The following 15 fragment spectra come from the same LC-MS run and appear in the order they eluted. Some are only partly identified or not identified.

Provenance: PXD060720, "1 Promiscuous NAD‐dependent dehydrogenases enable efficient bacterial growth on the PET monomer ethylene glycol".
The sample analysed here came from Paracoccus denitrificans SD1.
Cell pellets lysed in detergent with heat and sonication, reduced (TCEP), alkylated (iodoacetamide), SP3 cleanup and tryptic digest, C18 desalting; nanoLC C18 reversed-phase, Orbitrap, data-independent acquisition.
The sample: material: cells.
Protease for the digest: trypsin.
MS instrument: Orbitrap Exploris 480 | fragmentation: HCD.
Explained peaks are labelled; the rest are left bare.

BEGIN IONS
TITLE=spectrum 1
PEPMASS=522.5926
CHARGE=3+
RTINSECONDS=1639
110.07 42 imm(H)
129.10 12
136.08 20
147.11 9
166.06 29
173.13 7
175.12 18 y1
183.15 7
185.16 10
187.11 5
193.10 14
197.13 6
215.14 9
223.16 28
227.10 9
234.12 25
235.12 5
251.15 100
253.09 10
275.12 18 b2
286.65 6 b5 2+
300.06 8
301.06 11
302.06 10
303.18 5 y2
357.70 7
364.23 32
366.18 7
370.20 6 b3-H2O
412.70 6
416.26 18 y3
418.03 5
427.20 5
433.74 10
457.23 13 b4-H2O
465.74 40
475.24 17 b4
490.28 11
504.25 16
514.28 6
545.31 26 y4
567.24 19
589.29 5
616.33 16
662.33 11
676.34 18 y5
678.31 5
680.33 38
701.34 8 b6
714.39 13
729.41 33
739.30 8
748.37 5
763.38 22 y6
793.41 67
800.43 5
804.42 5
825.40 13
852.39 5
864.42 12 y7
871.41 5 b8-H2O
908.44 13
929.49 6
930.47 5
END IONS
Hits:
1. HHLSPETSMEIQR isolated at M+1 90%
Modifications: none; Share of listed intensity explained: 24%

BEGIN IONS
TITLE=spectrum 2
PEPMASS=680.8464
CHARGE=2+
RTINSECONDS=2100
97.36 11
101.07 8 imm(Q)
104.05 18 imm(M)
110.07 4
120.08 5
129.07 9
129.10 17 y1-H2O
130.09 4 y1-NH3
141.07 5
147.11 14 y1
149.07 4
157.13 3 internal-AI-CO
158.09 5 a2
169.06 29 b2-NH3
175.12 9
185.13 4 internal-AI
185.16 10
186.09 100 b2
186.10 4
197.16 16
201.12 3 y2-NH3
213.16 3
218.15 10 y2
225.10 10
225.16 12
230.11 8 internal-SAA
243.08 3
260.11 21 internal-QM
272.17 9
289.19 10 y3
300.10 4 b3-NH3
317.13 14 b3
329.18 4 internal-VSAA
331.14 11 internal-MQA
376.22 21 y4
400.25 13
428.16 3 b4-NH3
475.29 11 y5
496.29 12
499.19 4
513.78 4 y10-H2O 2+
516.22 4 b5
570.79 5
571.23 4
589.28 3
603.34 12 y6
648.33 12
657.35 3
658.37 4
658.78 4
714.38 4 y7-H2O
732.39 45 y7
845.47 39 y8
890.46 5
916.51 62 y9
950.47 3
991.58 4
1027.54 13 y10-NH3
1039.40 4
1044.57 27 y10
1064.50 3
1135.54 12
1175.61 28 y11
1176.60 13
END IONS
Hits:
1. GQMQAIEQVSAAK 99%
Modifications: none; Error: -2.5 ppm; Share of listed intensity explained: 72%

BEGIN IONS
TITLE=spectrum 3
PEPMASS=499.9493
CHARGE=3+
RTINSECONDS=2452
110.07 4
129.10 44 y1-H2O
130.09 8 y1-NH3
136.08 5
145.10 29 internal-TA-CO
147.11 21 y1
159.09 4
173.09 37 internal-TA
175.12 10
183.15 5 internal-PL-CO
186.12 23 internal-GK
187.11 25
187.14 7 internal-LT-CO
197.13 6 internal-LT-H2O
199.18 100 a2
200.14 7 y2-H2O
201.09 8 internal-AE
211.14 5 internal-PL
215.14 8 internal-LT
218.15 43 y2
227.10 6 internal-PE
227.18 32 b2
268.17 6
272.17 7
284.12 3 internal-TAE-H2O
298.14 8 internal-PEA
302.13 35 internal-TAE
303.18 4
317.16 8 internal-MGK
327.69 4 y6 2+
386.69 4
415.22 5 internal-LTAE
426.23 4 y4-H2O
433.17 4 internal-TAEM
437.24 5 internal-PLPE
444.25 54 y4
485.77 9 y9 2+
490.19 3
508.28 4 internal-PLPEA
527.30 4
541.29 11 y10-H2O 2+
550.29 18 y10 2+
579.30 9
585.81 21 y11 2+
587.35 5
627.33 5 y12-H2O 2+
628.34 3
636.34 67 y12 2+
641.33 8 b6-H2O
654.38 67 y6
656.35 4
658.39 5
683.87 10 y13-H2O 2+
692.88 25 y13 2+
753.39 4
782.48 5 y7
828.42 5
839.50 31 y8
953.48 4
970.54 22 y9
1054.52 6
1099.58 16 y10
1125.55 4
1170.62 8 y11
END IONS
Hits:
1. ILTAEMGKPLPEAK 99%
Modifications: none; Error: -0.8 ppm; Share of listed intensity explained: 87%

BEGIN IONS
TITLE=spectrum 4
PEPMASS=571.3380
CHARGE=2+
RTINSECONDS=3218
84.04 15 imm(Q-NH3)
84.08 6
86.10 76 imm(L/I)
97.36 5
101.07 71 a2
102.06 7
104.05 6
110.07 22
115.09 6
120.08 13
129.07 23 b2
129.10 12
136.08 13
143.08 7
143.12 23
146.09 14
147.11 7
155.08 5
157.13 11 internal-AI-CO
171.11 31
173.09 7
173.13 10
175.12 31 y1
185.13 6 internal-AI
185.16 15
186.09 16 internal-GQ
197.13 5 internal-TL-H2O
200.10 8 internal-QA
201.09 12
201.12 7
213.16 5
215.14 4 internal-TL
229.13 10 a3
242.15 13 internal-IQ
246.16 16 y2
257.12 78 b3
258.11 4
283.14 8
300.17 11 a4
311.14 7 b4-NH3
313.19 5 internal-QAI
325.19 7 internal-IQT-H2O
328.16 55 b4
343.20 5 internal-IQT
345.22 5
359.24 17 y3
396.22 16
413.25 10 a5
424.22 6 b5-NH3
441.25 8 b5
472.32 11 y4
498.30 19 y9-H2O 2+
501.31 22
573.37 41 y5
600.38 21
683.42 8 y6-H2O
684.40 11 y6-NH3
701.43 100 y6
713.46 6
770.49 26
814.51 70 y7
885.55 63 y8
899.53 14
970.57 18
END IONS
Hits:
1. AGQAIQTLLAR 99%
Modifications: none; Error: -0.1 ppm; Share of listed intensity explained: 69%

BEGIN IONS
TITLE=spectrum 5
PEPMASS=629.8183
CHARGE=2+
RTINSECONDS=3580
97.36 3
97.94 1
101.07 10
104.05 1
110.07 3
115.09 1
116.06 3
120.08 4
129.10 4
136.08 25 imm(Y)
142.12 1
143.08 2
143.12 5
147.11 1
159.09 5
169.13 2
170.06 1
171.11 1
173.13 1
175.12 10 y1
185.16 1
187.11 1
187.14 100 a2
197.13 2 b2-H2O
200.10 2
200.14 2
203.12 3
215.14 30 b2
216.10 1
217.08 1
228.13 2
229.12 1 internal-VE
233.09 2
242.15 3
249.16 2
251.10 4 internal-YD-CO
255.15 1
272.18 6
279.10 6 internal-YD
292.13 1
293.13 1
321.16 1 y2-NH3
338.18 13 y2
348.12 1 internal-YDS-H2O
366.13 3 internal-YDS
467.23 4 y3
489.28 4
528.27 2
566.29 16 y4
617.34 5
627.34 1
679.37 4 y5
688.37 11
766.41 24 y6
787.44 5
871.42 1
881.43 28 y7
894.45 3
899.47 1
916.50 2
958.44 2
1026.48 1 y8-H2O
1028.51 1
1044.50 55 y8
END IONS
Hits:
1. TLYDSIVEYR 99%
Modifications: none; Error: -1.6 ppm; Share of listed intensity explained: 73%

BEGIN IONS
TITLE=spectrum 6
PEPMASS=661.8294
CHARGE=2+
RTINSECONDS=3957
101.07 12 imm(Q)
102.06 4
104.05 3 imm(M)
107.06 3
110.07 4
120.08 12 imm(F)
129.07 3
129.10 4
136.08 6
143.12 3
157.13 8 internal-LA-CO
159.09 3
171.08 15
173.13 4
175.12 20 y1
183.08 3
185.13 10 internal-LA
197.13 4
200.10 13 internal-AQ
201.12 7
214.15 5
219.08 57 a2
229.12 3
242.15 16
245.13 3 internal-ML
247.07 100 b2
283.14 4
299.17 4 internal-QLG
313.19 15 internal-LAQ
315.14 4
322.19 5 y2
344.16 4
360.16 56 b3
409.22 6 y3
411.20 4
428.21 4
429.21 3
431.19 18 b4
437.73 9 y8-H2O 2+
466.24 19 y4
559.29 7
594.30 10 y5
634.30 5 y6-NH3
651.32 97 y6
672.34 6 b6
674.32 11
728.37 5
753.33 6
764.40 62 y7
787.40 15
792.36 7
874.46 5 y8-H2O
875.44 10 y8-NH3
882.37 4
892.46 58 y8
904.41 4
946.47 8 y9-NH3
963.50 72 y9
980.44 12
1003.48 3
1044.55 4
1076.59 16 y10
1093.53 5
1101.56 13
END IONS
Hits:
1. DMLAQLGQGSFR 99%
Modifications: none; Error: -0.5 ppm; Share of listed intensity explained: 78%
Likely interfering peptide: GAIIGATAGAVGGSILDQQQR (3+, m/z 661.69): 129.07 b2; 242.15 b3; 559.29 y4; 674.32 y5; 787.40 y6; 1044.55 y9; 1101.56 y10

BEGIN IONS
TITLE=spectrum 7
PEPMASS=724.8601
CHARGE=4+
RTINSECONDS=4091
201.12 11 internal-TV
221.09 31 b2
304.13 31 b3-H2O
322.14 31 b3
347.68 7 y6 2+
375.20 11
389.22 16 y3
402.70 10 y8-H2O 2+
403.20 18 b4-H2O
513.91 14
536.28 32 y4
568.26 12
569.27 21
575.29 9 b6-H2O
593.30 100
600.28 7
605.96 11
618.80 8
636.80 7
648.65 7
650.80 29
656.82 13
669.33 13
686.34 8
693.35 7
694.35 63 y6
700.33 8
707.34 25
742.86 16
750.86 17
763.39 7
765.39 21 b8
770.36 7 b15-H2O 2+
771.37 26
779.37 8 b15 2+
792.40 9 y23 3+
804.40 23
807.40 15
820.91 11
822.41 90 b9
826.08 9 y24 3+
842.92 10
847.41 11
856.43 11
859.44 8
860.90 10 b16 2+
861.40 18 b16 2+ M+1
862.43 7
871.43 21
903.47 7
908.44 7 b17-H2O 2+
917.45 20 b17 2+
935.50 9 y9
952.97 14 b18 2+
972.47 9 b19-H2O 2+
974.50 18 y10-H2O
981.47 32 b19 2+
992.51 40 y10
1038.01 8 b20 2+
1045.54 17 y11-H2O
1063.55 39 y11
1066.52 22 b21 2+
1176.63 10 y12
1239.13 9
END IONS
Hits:
1. GYTVTAATGRPETHDYLAGLGATGFVDR 99%
Modifications: none; Error: -1.3 ppm; Share of listed intensity explained: 57%

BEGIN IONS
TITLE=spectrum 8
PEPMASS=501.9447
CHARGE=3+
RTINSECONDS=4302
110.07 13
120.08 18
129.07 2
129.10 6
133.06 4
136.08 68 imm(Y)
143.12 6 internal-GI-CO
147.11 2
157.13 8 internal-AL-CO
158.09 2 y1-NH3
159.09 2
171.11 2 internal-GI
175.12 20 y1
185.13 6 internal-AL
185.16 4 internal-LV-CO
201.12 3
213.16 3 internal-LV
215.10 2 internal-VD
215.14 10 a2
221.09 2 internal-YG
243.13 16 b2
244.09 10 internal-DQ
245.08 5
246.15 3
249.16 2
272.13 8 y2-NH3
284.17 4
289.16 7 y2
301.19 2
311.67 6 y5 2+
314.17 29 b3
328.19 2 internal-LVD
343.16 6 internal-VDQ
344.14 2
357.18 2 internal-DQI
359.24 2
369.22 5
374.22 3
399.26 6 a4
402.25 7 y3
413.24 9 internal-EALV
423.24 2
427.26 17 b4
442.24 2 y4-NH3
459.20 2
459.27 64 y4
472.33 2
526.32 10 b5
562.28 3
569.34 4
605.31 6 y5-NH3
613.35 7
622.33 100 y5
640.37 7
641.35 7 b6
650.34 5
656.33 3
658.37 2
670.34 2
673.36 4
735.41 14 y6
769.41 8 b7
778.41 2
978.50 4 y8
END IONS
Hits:
1. IEALVDQIYGINR 50%
2. IEALVDQLYGINR 50%

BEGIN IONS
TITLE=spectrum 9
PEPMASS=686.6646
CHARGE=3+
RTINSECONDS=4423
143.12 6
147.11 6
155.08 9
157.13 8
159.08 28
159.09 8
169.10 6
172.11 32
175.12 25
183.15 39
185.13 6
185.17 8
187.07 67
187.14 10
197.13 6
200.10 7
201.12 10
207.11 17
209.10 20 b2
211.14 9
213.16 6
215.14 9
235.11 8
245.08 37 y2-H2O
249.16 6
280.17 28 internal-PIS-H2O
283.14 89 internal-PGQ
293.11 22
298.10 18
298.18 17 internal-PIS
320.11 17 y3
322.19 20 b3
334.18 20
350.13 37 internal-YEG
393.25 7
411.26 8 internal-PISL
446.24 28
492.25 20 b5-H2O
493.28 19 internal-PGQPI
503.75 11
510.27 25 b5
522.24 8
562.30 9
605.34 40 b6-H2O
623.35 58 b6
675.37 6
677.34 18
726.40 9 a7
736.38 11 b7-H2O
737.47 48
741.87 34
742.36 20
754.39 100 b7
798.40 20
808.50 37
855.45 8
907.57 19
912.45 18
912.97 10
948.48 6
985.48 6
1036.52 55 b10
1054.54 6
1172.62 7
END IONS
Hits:
1. HAISTIMPGQPISLYEGED 90%
Modifications: none; Error: -2.7 ppm; Share of listed intensity explained: 46%

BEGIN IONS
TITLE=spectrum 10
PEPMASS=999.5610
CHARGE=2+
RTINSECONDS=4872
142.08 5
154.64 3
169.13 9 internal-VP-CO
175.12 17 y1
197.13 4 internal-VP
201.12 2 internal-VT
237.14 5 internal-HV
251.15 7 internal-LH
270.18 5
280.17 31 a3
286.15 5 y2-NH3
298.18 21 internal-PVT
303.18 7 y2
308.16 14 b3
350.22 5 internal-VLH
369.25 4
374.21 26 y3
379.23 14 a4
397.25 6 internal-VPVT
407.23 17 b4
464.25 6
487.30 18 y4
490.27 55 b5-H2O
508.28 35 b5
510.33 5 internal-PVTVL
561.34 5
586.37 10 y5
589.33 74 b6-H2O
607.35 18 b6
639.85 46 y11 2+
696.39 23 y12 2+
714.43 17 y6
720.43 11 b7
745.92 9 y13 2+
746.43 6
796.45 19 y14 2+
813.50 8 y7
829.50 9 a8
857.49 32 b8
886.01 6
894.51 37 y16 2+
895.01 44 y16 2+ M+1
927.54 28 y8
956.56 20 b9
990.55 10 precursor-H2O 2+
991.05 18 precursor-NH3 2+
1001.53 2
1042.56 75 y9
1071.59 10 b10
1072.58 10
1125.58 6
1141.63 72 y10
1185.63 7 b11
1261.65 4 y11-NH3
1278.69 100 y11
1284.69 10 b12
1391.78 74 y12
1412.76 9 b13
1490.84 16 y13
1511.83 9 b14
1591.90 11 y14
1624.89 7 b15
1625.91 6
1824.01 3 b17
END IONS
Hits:
1. [-17.0265]-QVPVTVLHVDNVQVIAQR 99%
Modifications: cyclisation to pyroglutamate on the N-terminus; Error: +0.8 ppm; Share of listed intensity explained: 95%

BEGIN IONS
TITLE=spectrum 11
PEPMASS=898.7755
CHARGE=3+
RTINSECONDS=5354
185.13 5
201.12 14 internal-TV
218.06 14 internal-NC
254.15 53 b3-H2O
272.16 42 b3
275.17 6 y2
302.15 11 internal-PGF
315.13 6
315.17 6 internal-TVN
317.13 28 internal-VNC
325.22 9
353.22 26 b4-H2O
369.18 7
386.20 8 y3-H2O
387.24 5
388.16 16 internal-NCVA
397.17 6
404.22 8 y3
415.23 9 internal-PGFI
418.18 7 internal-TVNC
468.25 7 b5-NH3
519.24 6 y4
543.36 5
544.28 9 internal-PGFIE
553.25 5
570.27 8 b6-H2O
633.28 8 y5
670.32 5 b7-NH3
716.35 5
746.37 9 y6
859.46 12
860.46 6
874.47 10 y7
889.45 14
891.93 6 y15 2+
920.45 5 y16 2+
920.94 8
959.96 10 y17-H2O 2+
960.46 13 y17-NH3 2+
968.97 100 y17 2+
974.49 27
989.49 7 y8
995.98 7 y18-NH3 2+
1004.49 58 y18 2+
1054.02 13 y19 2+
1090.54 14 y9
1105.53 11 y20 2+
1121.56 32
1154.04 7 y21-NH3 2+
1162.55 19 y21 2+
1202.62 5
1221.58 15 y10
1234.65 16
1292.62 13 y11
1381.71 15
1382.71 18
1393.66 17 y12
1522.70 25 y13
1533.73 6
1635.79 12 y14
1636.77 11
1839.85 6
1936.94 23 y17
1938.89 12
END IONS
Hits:
1. GITVNCVAPGFIETAMTDKLNDEQK 90%

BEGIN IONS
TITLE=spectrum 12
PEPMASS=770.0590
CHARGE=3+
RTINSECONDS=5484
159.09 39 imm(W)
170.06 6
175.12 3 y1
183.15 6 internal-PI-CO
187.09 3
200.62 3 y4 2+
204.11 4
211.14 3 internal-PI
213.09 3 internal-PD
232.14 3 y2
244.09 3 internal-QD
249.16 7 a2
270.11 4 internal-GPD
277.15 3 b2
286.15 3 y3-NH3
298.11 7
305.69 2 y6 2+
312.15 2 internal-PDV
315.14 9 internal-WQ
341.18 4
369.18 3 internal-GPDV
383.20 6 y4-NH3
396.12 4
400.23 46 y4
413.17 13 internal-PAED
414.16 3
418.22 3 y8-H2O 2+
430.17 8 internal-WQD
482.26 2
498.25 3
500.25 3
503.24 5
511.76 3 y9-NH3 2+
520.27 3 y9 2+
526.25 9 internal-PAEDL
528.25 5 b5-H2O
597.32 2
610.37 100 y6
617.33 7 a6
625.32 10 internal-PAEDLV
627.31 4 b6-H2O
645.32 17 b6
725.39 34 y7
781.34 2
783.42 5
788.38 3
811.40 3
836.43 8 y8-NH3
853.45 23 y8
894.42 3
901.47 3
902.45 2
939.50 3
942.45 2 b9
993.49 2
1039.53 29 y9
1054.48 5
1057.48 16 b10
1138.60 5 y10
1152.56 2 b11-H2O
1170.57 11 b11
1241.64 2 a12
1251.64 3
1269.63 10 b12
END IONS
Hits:
1. YLGPDVPAEDLVWQDPIPAGR 99%
Modifications: none; Error: +0.7 ppm; Share of listed intensity explained: 86%

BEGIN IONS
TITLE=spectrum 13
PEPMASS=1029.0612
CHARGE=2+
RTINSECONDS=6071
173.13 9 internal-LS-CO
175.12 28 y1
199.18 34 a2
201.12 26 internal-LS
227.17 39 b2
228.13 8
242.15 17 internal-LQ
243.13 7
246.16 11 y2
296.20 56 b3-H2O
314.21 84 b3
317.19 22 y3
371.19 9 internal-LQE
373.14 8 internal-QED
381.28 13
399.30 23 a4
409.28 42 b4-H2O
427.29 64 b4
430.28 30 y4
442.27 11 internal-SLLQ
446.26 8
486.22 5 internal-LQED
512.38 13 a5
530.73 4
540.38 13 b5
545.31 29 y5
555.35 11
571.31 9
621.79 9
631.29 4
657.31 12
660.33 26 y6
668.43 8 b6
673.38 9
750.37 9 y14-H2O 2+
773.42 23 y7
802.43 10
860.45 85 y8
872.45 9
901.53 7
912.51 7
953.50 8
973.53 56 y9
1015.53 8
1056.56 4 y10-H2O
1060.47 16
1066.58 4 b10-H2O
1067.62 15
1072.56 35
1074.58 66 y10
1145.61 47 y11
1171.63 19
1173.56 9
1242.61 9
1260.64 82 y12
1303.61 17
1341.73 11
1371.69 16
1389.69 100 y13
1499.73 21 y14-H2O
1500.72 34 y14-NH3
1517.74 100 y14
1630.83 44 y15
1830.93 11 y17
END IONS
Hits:
1. ILSLLQEDATLSLDDIAAR 99%
Modifications: none; Error: +1.3 ppm; Share of listed intensity explained: 82%

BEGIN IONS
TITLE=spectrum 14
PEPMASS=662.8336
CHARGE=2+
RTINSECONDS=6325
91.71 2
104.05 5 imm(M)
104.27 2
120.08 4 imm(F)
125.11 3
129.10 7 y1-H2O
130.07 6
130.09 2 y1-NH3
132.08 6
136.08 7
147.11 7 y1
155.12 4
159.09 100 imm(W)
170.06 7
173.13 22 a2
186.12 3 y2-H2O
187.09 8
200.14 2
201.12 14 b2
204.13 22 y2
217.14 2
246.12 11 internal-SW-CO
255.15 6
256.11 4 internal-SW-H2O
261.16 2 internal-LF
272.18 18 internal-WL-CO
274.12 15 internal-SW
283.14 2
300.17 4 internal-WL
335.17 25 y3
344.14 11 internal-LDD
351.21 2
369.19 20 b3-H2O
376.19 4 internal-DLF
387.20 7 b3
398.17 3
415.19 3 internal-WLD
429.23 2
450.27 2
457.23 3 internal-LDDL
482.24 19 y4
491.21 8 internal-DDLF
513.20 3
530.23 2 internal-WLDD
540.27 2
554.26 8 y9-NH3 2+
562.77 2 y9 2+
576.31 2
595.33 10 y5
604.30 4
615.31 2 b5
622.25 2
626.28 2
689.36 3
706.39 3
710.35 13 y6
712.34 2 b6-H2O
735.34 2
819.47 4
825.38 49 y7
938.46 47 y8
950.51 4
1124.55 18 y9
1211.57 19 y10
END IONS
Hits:
1. LSWLDDLFMGK 99%
Modifications: none; Error: -0.5 ppm; Share of listed intensity explained: 84%
Likely interfering peptide: ITMGELDYLMIQQVGFK (3+, m/z 662.67): 450.27 y4; 706.39 y6; 819.47 y7; 950.51 y8

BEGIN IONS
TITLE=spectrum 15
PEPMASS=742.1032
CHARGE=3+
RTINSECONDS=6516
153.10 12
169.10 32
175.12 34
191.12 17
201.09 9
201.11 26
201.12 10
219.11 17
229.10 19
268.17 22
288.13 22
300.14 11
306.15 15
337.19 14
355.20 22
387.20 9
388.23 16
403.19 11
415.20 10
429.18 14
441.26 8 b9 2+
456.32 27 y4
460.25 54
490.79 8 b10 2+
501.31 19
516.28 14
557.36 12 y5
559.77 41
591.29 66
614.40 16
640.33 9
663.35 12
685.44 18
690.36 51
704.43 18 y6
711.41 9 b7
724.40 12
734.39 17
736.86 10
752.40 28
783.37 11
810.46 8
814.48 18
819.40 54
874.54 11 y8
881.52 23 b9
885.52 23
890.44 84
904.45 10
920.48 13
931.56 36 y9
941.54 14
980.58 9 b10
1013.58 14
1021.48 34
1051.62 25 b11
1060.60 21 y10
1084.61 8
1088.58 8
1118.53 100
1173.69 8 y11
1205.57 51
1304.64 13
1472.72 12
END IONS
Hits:
1. LKPSDVAVAVAIEGGLFTPVLK 99%
Modifications: none; Error: -0.0 ppm; Share of listed intensity explained: 15%
Likely interfering peptide: EFGVVSEFDMAQAEALLAAAR (3+, m/z 742.37): 175.12 y1; 388.23 y4; 501.31 y5; 614.40 y6; 685.44 y7; 814.48 y8; 885.52 y9; 1084.61 y11